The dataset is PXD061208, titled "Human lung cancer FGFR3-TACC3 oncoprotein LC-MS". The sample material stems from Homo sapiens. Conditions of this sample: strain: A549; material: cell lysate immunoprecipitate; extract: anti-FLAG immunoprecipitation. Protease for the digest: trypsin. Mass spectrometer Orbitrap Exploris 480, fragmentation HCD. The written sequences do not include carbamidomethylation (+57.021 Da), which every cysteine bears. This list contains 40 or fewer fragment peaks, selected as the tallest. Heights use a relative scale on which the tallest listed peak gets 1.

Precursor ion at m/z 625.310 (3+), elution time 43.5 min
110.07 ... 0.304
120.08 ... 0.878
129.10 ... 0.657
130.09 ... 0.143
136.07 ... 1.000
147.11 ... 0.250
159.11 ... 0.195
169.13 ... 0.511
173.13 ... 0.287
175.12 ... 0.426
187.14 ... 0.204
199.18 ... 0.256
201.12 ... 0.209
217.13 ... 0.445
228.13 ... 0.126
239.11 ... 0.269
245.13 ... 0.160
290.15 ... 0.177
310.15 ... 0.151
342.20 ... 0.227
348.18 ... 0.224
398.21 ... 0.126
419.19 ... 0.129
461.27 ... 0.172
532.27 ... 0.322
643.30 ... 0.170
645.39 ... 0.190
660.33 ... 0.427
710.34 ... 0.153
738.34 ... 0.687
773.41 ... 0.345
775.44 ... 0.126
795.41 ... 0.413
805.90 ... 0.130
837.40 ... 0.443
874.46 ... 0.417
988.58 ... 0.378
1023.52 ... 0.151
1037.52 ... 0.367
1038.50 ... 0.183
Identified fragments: H immonium = 110.07; Y immonium = 136.07; y1 = 175.12; b2 = 239.11; y2 = 290.15; b3 = 310.15; y3 = 419.19; y4 = 532.27; y5-NH3 = 643.30; y5 = 660.33; a7 = 710.34; b7 = 738.34; y6 = 773.41; b8 = 837.40; y7 = 874.46; y8 = 1037.52
Candidate: THAAEDIVYTLQLEDR
Reliability: 99%
Intensity explained: 47%; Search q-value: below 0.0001; From protein: Fibronectin type III domain-containing protein 3B (FNDC3B, Q53EP0); Location: 985-1000; Precursor neutral mass: 1872.908 Da